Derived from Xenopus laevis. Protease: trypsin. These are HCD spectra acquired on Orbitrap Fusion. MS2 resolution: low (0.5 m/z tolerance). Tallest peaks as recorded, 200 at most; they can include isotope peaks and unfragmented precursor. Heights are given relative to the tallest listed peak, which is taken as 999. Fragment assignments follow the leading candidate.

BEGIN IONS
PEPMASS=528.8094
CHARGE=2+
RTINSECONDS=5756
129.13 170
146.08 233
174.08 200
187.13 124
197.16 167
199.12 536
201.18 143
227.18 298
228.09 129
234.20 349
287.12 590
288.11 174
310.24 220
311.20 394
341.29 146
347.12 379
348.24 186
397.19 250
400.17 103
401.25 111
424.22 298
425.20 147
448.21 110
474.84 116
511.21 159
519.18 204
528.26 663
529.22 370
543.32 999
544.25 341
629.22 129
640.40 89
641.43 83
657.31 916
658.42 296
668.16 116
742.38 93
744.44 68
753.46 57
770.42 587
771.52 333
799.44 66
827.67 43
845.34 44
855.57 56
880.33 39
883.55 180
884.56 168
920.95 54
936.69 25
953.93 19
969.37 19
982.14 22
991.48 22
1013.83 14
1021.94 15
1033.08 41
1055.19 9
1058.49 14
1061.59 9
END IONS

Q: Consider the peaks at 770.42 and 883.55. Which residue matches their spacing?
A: The gap comes to 113.13. The residue that fits is leucine or isoleucine (L/I), residue mass 113.08.

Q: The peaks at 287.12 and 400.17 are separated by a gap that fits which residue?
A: Observed difference: 113.05. Matching residue: leucine or isoleucine (L/I). Residue mass: 113.08.

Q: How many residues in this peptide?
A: The peptide has 9 residues.

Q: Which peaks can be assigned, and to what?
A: 234.20 is y(2) +SK, 347.12 is y(3) +I, 543.32 is y(5) +PV, 657.31 is y(6) +N, 770.42 is y(7) +L, 883.55 is y(8) +L, 174.08 is b(1) +(+42.01)-M, 287.12 is b(2) +L, 400.17 is b(3) +L, 129.13 is y(1)-H2O, 640.40 is y(6)-NH3, 753.46 is y(7)-NH3, 146.08 is a(1), 544.25 is y(5) M+1, 658.42 is y(6) M+1, 771.52 is y(7) M+1

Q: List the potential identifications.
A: (+42.01)-MLLNPVISK
Assignment confidence: high, 99%

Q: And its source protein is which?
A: Acetylserotonin O-methyltransferase-like (XELAEV_18011764mg, A0A974HXL8), residues 13 to 21; number of other genes with the same peptide: 1.

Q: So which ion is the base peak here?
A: m/z 543.32 is identified as y(5), representing the last 5 residues (PVISK), charge 1+.

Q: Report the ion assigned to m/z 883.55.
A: m/z 883.55 is y(8): the last 8 residues (LLNPVISK), charge 1+.